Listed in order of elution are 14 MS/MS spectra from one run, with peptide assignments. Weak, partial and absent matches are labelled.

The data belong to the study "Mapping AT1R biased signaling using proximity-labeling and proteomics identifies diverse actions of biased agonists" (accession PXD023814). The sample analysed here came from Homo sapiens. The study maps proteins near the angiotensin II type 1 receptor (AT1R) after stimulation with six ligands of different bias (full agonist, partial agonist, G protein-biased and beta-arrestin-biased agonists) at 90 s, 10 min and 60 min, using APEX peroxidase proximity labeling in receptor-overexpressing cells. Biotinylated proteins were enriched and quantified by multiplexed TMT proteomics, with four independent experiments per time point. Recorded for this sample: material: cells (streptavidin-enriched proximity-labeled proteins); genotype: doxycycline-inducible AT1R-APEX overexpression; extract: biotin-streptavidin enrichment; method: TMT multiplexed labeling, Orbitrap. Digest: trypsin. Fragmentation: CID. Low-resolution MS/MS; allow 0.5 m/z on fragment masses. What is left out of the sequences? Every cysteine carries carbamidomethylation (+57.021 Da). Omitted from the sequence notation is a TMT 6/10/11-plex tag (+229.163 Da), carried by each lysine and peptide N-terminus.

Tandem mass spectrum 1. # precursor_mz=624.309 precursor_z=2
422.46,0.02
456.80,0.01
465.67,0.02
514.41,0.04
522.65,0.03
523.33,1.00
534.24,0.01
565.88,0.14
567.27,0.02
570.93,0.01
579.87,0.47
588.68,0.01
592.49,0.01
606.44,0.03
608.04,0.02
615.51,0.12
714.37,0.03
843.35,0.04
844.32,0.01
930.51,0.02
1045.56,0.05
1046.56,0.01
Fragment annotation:
m/z 567.27: b3+ +HEA
m/z 714.37: b4+ +F
m/z 843.35: b5+ +E
m/z 422.46: b5++
m/z 930.51: b6+ +S
m/z 1045.56: b7+ +D
m/z 523.33: b7++
m/z 579.87: b8++ +L
m/z 615.51: parent-H2O++
m/z 844.32: b5+ M+1
m/z 1046.56: b7+ M+1
Proposed sequence: HEAFESDLA, probability 0.99
Monoisotopic mass: 1246.6033 Da; Intensity explained: 84%; Cleavages seen: 6 of 8; Measured neutral mass: 1246.603 Da; Termini: one end was not made by the enzyme

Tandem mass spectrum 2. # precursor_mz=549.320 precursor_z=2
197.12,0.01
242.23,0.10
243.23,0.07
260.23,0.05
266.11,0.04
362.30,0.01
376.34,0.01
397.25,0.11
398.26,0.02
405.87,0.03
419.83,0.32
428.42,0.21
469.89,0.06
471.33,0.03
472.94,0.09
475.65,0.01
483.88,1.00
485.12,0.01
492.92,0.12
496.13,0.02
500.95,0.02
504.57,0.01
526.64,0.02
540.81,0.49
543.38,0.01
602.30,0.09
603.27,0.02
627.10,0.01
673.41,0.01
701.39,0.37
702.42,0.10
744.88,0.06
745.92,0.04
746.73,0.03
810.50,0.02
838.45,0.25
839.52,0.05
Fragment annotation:
m/z 260.23: y2+ +QL
m/z 397.25: y3+ +H
m/z 496.13: y4+ +V
m/z 471.33: b3+ +AAV
m/z 602.30: b4+ +M
m/z 701.39: b5+ +V
m/z 838.45: b6+ +H
m/z 419.83: b6++
m/z 483.88: b7++ +Q
m/z 242.23: y2-H2O+
m/z 810.50: a6+
m/z 398.26: y3+ M+1
m/z 603.27: b4+ M+1
m/z 702.42: b5+ M+1
m/z 839.52: b6+ M+1
Proposed sequence: AAVMVHQL, probability 0.99
Monoisotopic mass: 1096.6266 Da; Intensity explained: 65%; Cleavages seen: 5 of 7; Measured neutral mass: 1096.625 Da; Termini: one end was not made by the enzyme

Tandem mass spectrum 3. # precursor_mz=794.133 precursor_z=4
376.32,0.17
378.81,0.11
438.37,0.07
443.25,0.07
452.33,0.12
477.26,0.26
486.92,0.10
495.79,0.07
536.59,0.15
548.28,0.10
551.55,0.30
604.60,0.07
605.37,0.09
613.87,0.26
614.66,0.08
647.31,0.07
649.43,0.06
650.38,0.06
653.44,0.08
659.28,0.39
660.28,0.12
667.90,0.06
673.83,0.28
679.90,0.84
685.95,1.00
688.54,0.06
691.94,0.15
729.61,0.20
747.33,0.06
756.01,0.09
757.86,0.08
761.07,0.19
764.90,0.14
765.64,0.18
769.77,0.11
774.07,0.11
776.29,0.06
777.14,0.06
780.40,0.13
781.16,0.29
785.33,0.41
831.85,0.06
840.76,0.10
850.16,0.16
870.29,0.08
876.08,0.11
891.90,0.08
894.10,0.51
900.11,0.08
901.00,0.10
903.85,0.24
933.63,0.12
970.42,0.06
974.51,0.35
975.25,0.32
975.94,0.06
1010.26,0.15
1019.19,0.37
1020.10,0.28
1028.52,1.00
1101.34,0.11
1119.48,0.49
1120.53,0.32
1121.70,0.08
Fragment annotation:
m/z 376.32: y1+ +K
m/z 477.26: y2+ +T
m/z 548.28: y3+ +A
m/z 649.43: y4+ +T
m/z 438.37: y6++ +PE
m/z 613.87: y9++ +PSS[+79.9663]
m/z 691.94: y10++ +R
m/z 756.01: y11++ +Q
m/z 850.16: y13++ +ST
m/z 685.95: y17+++
m/z 659.28: b5+
m/z 1119.48: b9+
m/z 974.51: b17++
m/z 970.42: y16-H2O++
m/z 757.86: y19+++ or y12-H3PO4++
m/z 769.77: parent-H3PO4++++
m/z 660.28: b5+ M+1
m/z 1120.53: b9+ M+1
Proposed sequence: GEGDAPFSEPGTTSTQRPSS[+79.9663]PETATK, probability 0.80; or GEGDAPFSEPGTTSTQRPS[+79.9663]SPETATK, probability 0.15
Localization is not certain.
Measured neutral mass: 3172.503 Da

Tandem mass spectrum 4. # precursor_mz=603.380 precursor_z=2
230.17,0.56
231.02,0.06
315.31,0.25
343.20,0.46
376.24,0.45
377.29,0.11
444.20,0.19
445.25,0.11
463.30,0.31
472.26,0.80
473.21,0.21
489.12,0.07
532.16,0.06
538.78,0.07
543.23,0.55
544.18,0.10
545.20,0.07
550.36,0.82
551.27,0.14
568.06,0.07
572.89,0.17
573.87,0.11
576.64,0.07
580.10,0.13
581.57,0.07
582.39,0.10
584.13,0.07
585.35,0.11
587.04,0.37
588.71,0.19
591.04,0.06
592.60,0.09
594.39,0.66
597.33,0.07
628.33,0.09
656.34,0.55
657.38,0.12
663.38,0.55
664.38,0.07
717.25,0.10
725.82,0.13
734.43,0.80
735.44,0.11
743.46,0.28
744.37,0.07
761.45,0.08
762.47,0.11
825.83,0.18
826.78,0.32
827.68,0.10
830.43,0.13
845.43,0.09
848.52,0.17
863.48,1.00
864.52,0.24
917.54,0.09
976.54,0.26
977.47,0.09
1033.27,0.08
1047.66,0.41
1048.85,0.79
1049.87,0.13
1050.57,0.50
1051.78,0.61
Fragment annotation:
m/z 376.24: y1+ +K
m/z 463.30: y2+ +S
m/z 550.36: y3+ +S
m/z 663.38: y4+ +L
m/z 734.43: y5+ +A
m/z 863.48: y6+ +E
m/z 343.20: b1+ +I
m/z 472.26: b2+ +E
m/z 543.23: b3+ +A
m/z 656.34: b4+ +L
m/z 743.46: b5+ +S
m/z 830.43: b6+ +S
m/z 532.16: y3-H2O+
m/z 845.43: y6-H2O+
m/z 315.31: a1+
m/z 444.20: a2+
m/z 594.39: parent-H2O++
m/z 377.29: y1+ M+1
m/z 473.21: b2+ M+1
m/z 544.18: b3+ M+1
m/z 551.27: y3+ M+1
m/z 657.38: b4+ M+1
m/z 664.38: y4+ M+1
m/z 735.44: y5+ M+1
m/z 744.37: b5+ M+1
m/z 864.52: y6+ M+1
Proposed sequence: IEALSSK, probability 0.99
Monoisotopic mass: 1204.7433 Da; Intensity explained: 57%; Cleavages seen: 6 of 6; Measured neutral mass: 1204.745 Da

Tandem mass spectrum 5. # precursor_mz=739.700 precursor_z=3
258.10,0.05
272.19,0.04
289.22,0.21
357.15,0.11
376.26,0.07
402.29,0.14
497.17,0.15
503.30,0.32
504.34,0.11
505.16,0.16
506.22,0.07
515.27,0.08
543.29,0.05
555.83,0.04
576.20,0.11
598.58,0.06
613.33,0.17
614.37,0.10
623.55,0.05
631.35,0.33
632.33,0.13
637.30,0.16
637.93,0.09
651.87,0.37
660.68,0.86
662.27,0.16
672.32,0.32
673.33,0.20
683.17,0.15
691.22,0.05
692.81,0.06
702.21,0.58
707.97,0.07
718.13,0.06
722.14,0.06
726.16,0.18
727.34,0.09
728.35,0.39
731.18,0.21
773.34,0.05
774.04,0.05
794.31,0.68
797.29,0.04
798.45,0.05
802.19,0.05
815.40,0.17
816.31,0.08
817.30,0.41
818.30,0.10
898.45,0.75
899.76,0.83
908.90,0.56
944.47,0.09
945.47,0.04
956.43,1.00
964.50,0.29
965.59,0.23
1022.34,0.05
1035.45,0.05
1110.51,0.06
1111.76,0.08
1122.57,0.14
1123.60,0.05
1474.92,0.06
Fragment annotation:
m/z 289.22: y2+ +NR
m/z 402.29: y3+ +L
m/z 503.30: y4+ +T
m/z 631.35: y5+ +Q
m/z 815.40: y7+ +AI
m/z 944.47: y8+ +E
m/z 660.68: y11++ +PDY
m/z 773.34: y13++ +PE
m/z 543.29: b3+ +PSE
m/z 672.32: b4+ +E
m/z 898.45: b6+ +PE
m/z 1110.51: b8+ +PD
m/z 555.83: b8++
m/z 637.30: b9++ +Y
m/z 702.21: b10++ +E
m/z 794.31: b12++ +AI
m/z 908.90: b14++ +QT
m/z 613.33: y5-H2O+
m/z 798.45: y7-NH3+
m/z 692.81: b10-H2O++
m/z 728.35: b11-H2O++
m/z 899.76: b14-H2O++
m/z 515.27: a3+
m/z 504.34: y4+ M+1
m/z 632.33: y5+ M+1
m/z 816.31: y7+ M+1
m/z 945.47: y8+ M+1
Proposed sequence: PSEEPEPDYEAIQTLNR, probability 0.99
Monoisotopic mass: 2216.0800 Da; Intensity explained: 58%; Cleavages seen: 10 of 16; Measured neutral mass: 2216.078 Da

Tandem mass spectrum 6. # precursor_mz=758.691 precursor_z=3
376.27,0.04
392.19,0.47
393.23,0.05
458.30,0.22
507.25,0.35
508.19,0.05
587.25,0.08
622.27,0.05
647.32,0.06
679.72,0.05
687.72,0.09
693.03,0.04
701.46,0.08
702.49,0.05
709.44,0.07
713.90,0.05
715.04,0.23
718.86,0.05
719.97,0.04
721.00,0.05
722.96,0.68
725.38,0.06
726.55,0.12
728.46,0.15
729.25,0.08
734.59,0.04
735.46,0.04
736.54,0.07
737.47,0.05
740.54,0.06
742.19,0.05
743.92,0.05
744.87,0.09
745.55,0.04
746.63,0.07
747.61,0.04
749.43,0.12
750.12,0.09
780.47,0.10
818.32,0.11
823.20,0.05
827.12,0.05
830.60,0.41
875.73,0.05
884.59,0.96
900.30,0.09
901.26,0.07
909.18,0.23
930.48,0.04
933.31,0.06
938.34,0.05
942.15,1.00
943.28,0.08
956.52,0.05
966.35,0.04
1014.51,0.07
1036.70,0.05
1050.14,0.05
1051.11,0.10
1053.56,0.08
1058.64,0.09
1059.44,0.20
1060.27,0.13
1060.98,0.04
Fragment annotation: none made
Proposed sequence: no reliable match
Measured neutral mass: 2273.051 Da

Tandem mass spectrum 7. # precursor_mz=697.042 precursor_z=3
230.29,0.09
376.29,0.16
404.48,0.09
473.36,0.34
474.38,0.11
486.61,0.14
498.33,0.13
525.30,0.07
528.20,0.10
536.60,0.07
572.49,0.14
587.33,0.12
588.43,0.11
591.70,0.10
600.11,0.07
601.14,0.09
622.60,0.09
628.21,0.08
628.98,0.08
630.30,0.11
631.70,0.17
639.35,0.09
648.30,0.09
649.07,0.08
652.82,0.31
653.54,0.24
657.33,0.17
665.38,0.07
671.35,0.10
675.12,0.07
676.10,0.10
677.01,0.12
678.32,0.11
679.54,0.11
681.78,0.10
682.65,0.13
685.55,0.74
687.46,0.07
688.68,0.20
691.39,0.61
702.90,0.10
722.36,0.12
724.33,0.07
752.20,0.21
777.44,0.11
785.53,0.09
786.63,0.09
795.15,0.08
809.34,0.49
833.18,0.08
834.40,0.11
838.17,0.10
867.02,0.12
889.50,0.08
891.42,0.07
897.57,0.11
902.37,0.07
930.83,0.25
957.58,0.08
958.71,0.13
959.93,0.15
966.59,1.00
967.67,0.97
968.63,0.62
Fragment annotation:
m/z 376.29: y1+ +K
m/z 473.36: y2+ +P
m/z 587.33: y3+ +N
m/z 785.53: y5+ +VV
m/z 600.11: y8++ +VYE[+21.9819]
m/z 657.33: y9++ +N
m/z 838.17: y12++ +SQF
m/z 902.37: y13++ +Q
m/z 630.30: b4+
m/z 777.44: b5+ +F
m/z 891.42: b6+ +N
m/z 652.82: b9++ +VYE[+21.9819]
m/z 752.20: b11++ +VV
m/z 809.34: b12++ +N
m/z 691.39: parent-H2O+++
Proposed sequence: GQSQFNVYEVVNPK + a sodium ion in place of a proton (+21.982 Da) (site open), probability 0.90
Measured neutral mass: 2088.104 Da

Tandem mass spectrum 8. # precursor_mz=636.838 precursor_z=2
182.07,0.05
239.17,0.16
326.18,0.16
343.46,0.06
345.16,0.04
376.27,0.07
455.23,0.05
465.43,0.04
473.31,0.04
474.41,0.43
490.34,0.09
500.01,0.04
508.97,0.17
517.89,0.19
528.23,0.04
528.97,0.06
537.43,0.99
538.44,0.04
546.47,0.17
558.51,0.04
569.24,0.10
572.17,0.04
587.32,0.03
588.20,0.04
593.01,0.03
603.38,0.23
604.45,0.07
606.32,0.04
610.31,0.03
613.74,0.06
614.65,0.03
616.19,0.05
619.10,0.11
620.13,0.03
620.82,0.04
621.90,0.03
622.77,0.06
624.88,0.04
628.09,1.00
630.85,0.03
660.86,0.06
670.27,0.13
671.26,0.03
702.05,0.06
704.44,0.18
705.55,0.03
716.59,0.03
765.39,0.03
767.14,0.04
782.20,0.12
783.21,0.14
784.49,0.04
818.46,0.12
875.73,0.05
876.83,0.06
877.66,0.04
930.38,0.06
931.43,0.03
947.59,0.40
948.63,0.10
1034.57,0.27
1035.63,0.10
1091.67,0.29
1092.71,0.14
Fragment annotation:
m/z 182.07: y1+ +Y
m/z 239.17: y2+ +G
m/z 326.18: y3+ +S
m/z 455.23: y4+ +E
m/z 569.24: y5+ +N
m/z 670.27: y6+ +T
m/z 930.38: y8+ +FL
m/z 490.34: b2+ +LF
m/z 603.38: b3+ +L
m/z 704.44: b4+ +T
m/z 818.46: b5+ +N
m/z 947.59: b6+ +E
m/z 1034.57: b7+ +S
m/z 1091.67: b8+ +G
m/z 765.39: y7-H2O+
m/z 628.09: parent-H2O++
m/z 604.45: b3+ M+1
m/z 671.26: y6+ M+1
m/z 705.55: b4+ M+1
m/z 931.43: y8+ M+1
m/z 948.63: b6+ M+1
m/z 1035.63: b7+ M+1
m/z 1092.71: b8+ M+1
Proposed sequence: LFLTNESGY, probability 0.50; or LFITNESGY, probability 0.50
These differ only by I and L, which have the same mass.
Measured neutral mass: 1271.661 Da

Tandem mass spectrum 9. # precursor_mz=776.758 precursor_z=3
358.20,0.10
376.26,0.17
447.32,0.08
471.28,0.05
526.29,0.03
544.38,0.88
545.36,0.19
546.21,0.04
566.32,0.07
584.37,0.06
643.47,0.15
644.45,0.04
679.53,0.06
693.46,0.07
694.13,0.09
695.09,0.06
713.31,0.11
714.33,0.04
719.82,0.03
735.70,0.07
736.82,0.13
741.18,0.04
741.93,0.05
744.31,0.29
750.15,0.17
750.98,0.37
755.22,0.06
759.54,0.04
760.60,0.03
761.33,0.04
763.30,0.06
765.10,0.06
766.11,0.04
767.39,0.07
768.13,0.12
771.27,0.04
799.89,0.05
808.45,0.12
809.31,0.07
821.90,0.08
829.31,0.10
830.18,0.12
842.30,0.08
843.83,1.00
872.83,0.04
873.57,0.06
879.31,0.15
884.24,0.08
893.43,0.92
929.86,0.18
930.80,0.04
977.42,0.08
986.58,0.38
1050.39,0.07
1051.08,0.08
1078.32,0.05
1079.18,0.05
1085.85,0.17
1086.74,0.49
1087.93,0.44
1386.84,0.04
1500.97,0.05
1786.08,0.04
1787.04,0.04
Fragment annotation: none made
Proposed sequence: unknown
Measured neutral mass: 2327.252 Da

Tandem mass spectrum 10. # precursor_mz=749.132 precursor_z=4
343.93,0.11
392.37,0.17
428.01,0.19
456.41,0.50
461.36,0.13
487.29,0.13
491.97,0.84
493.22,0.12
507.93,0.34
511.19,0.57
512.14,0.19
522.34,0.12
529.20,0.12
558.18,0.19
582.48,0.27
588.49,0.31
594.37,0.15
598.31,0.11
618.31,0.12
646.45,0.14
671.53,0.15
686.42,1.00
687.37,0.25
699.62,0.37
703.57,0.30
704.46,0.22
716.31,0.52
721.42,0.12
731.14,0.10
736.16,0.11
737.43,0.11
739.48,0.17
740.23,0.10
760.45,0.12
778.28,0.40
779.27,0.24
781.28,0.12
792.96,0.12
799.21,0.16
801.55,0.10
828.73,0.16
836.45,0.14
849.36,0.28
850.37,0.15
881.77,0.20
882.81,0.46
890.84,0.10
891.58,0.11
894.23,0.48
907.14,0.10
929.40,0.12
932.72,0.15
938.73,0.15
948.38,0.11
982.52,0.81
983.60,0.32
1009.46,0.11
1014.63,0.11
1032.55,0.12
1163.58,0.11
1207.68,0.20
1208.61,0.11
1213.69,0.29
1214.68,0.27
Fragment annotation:
m/z 511.19: y4+
m/z 721.42: y6+ +PL
m/z 778.28: y7+ +G
m/z 849.36: y8+ +A
m/z 948.38: y9+ +V
m/z 1213.69: y12+ +PPA
m/z 487.29: b3+ +GSI
m/z 686.42: b5+ +AQ
m/z 456.41: b8++ +PAG
m/z 982.52: b9+ +A
m/z 491.97: b9++
m/z 1207.68: b11+ +PQ
m/z 760.45: b14++ +PQS
m/z 890.84: b16++ +TC
m/z 493.22: y4-H2O+
m/z 836.45: b7-H2O+
m/z 1014.63: b19-H2O++
m/z 512.14: y4+ M+1
m/z 687.37: b5+ M+1
m/z 779.27: y7+ M+1
m/z 850.37: y8+ M+1
m/z 983.60: b9+ M+1
m/z 1208.61: b11+ M+1
m/z 1214.68: y12+ M+1
Proposed sequence: GSIAQPAGAPQPQSTCPPAVAGPLPTMY, probability 0.90
Monoisotopic mass: 2992.4990 Da; Intensity explained: 50%; Cleavages seen: 12 of 27; Measured neutral mass: 2992.499 Da; Termini: one end was not made by the enzyme

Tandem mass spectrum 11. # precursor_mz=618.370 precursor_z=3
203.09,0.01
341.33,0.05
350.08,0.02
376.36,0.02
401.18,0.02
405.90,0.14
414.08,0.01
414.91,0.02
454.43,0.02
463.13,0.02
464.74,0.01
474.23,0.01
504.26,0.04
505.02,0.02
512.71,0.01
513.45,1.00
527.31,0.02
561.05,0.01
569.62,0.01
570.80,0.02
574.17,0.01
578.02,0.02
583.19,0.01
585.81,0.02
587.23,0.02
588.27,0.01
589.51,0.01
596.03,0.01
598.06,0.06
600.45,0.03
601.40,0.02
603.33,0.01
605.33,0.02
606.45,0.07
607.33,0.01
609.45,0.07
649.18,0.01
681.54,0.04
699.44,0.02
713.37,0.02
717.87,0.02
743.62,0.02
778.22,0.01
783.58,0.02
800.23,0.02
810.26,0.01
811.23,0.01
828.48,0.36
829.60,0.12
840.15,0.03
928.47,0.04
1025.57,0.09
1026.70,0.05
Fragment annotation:
m/z 928.47: y8+
m/z 1025.57: y9+ +P
m/z 513.45: y9++
m/z 527.31: b3+ +LAL
m/z 699.44: b5+ +AT
m/z 828.48: b6+ +E
m/z 840.15: b14++
m/z 504.26: y9-H2O++
m/z 681.54: b5-H2O+
m/z 405.90: b6-H2O++
m/z 454.43: b7-H2O++
m/z 829.60: b6+ M+1
m/z 1026.70: y9+ M+1
Proposed sequence: LALATEPPTESLLLR, probability 0.99
Monoisotopic mass: 1852.0873 Da; Intensity explained: 71%; Cleavages seen: 5 of 14; Measured neutral mass: 1852.088 Da; Termini: one end was not made by the enzyme

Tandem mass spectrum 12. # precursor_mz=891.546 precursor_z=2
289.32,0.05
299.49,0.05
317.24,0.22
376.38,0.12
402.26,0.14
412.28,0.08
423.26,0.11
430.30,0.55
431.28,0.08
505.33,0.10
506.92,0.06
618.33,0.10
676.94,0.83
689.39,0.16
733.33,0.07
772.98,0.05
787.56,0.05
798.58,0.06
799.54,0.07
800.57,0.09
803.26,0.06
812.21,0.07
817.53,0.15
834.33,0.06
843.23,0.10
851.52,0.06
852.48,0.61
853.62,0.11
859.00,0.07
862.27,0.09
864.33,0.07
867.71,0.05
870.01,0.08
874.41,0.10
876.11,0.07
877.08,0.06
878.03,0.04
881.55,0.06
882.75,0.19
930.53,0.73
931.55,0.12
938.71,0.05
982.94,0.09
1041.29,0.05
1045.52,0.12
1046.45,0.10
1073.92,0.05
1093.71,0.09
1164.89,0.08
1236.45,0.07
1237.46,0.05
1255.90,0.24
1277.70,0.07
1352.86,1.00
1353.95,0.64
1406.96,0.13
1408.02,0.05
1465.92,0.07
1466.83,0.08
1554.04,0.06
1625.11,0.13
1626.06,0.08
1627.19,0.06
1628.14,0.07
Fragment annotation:
m/z 376.38: y1+ +K
m/z 505.33: y2+ +E
m/z 618.33: y3+ +L
m/z 689.39: y4+ +A
m/z 817.53: y5+ +Q
m/z 930.53: y6+ +L
m/z 1045.52: y7+ +D
m/z 1255.90: y9+ +PL
m/z 1352.86: y10+ +P
m/z 676.94: y10++
m/z 1465.92: y11+ +L
m/z 317.24: b1+ +S
m/z 430.30: b2+ +L
m/z 852.48: b6+
m/z 1093.71: b8+ +LQ
m/z 1164.89: b9+ +A
m/z 1277.70: b10+ +L
m/z 1406.96: b11+ +E
m/z 799.54: y5-H2O+
m/z 800.57: y5-NH3+
m/z 412.28: b2-H2O+
m/z 289.32: a1+
m/z 402.26: a2+
m/z 882.75: parent-H2O++
m/z 431.28: b2+ M+1
m/z 853.62: b6+ M+1
m/z 931.55: y6+ M+1
m/z 1046.45: y7+ M+1
m/z 1353.95: y10+ M+1
m/z 1408.02: b11+ M+1
m/z 1466.83: y11+ M+1
Proposed sequence: SLPPLDLQALEK, probability 0.99
Monoisotopic mass: 1781.0704 Da; Intensity explained: 76%; Cleavages seen: 10 of 11; Measured neutral mass: 1781.077 Da; Termini: one end was not made by the enzyme

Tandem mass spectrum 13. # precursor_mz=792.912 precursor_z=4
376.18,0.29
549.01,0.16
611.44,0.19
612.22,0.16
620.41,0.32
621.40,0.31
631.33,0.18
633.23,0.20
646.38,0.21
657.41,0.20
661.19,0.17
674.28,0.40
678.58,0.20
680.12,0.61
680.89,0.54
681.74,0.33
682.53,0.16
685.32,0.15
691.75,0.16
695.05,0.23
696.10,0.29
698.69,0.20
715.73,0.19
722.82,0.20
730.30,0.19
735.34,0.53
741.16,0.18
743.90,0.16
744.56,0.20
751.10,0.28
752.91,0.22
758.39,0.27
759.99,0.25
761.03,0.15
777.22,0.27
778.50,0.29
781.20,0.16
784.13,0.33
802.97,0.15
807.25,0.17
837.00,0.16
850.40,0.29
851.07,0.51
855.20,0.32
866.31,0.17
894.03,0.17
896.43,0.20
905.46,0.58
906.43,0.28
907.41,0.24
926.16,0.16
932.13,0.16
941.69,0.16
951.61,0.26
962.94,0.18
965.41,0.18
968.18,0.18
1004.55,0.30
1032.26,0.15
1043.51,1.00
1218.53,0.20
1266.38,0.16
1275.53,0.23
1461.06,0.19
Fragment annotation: none made
Proposed sequence: no confident match
Measured neutral mass: 3167.619 Da

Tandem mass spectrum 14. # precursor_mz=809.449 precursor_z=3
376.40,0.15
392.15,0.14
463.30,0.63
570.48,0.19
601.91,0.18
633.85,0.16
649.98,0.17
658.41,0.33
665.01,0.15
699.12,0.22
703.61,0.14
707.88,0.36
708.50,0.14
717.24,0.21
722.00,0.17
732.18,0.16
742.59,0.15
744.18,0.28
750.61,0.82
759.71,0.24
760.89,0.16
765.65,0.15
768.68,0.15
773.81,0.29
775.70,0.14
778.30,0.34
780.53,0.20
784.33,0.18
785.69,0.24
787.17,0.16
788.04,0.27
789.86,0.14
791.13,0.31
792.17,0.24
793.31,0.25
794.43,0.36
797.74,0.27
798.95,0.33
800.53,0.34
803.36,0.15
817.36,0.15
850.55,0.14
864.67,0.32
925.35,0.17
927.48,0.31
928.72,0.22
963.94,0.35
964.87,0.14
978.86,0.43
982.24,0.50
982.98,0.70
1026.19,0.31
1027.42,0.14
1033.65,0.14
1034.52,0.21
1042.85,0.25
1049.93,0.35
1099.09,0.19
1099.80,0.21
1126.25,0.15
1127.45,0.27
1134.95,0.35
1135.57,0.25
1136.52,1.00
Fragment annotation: none made
Proposed sequence: no peptide assigned
Measured neutral mass: 2425.325 Da